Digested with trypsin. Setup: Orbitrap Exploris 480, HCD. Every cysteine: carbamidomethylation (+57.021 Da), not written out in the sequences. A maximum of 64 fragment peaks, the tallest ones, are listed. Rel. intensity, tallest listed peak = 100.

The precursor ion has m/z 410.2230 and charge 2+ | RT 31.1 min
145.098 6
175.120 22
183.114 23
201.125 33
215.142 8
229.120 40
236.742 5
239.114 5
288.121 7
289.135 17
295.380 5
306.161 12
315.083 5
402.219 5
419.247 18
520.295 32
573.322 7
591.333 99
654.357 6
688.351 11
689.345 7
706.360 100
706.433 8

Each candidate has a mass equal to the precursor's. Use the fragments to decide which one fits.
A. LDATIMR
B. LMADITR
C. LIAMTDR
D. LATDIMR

Choice A, LDATIMR.

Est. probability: 99%
Identified fragments: y6 706.360; y5 591.333; b2 229.120; a2 201.125; y4 520.295; y1 175.120; y3 419.247; y2-NH3 289.135; y2 306.161; y6-H2O 688.351; int TI 215.142; y5-H2O 573.322; int DAT 288.121; y3-NH3 402.219